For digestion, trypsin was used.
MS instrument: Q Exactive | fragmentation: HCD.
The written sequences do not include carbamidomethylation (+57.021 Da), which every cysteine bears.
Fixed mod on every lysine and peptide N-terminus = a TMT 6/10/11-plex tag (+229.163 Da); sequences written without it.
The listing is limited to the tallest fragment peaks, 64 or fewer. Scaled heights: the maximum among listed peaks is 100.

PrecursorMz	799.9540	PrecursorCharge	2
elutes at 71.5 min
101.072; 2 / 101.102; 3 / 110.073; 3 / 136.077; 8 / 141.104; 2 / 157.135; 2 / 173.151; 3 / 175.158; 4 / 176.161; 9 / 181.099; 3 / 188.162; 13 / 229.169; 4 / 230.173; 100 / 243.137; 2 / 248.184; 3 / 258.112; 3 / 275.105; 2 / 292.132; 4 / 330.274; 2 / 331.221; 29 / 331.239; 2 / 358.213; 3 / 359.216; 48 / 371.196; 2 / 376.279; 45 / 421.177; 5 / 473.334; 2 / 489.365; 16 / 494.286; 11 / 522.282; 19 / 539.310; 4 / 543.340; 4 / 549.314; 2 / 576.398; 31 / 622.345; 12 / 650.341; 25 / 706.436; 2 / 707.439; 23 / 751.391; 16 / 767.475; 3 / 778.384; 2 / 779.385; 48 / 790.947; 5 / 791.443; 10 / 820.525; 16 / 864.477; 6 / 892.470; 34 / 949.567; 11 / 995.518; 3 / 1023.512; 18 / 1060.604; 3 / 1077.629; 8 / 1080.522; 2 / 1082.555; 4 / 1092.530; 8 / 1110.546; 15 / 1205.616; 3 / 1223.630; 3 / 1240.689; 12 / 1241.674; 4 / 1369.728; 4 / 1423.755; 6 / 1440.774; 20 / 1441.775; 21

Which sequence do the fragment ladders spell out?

Taking the precursor at m/z 799.9540 with its charge of 2+, we get a neutral mass of 1597.893 Da.

y ladder as read from the C-terminus, with water plus a proton (19.018) as the base:
y1 376.279: +357.261 = K(+229.16)
y2 489.365: +113.086 = L/I
y3 576.398: +87.033 = S
y4 707.439: +131.041 = M
y5 820.525: +113.086 = L/I
y6 949.567: +129.042 = E
y7 1077.629: +128.062 = Q
y8 1240.689: +163.060 = Y
Last y ion to whole peptide (MH+): 358.21 = E with the terminal +229.16

Starting from a proton (1.007), the b series reads from the N-terminus:
b1 359.216: +358.209 = E with the terminal +229.16
b2 522.282: +163.066 = Y
b3 650.341: +128.059 = Q
b4 779.385: +129.044 = E
b5 892.470: +113.085 = L/I
b6 1023.512: +131.042 = M
b7 1110.546: +87.034 = S
b8 1223.630: +113.084 = L/I
MH+ - H2O - last b ion: 357.26 = K(+229.16)

The peptide that matches is EYQELMSLK, with a calculated mass of 1597.879 Da. The steps do not tell L from I, so the letters chosen there are not shown by the ladders.

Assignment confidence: 0.99
Peak annotations:
Imm-Q 101.072
Imm-Y 136.077
tag ion 230.173
internal EL 243.137
internal QE 258.112
internal YQ 292.132
a1 331.221
b1 359.216
internal QEL 371.196
y1 376.279
internal YQE 421.177
y2 489.365
a2 494.286
b2 522.282
y3 576.398
a3 622.345
b3 650.341
y4 707.439
a4 751.391
b4 779.385
parent-18(2+) 790.947
parent-17(2+) 791.443
y5 820.525
a5 864.477
b5 892.470
y6 949.567
a6 995.518
b6 1023.512
y7-17 1060.604
y7 1077.629
a7 1082.555
b7-18 1092.530
b7 1110.546
b8-18 1205.616
b8 1223.630
y8 1240.689